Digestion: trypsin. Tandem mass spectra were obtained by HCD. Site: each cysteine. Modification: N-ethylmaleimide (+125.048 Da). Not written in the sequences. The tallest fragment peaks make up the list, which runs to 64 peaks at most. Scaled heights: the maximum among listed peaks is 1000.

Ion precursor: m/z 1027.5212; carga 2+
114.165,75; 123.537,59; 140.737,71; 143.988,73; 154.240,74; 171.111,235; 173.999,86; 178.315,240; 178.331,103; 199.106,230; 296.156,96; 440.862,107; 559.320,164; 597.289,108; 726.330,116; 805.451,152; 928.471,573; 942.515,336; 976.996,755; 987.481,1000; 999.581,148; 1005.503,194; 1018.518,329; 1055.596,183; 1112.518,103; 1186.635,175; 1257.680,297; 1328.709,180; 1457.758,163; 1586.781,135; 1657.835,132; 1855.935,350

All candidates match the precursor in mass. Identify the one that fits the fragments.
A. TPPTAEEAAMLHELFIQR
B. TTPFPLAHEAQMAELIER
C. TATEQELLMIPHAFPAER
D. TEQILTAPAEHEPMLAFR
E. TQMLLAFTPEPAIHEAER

Answer A: TPPTAEEAAMLHELFIQR.

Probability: 99%
Fragment assignments:
976.996,y17++
928.471,y16++
1855.935,y16
942.515,y7
1018.518,parent-H2O++
1257.680,y10
171.111,a2
199.106,b2
1055.596,y8
1328.709,y11
1186.635,y9
1457.758,y12
805.451,y6
1586.781,y13
1657.835,y14
726.330,b7
597.289,b6
1112.518,b11
296.156,b3